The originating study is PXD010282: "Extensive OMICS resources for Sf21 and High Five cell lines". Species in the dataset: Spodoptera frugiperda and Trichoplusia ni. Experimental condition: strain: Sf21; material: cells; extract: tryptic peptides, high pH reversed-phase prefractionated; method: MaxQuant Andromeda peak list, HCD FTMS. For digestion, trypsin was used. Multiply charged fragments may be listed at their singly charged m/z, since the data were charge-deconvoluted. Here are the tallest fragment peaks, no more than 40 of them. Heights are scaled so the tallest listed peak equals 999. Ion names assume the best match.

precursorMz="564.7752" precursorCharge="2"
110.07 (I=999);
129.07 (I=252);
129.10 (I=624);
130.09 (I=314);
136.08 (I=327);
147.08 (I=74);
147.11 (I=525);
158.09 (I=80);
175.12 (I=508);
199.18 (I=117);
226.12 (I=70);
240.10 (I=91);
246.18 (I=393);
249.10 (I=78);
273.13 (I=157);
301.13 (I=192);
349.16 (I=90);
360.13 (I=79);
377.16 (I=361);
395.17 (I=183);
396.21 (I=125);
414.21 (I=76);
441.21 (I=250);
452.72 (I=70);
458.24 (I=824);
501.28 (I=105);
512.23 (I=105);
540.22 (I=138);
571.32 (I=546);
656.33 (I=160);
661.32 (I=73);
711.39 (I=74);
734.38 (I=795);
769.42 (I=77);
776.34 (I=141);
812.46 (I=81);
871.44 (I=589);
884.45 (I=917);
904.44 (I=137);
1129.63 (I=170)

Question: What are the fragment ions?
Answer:
y1+ +R	175.12
y4+ +PGE	458.24
y5+ +L	571.32
y6+ +Y	734.38
y7+ +H	871.44
b3+ +EQH	395.17
y1-NH3+	158.09
y4-NH3+	441.21
b2-H2O+	240.10
b3-H2O+	377.16
b4-H2O+	540.22
HY-CO internal	273.13
HY internal	301.13
HYL internal	414.21
immonium H	110.07
immonium Y	136.08

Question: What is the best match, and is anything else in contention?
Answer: EQHYLPGER (secure)

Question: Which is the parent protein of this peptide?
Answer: A-kinase anchor protein 17A isoform X1 (LOC118273953, A0A9R0ENN8, Spodoptera frugiperda), residues 387 to 395 (not unique: other genes encoding it, 1).

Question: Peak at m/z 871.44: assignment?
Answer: The signal at m/z 871.44 corresponds to y7+, namely the last 7 residues (HYLPGER), charge 1+.

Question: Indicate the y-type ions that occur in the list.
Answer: y1, y4, y5, y6 and y7.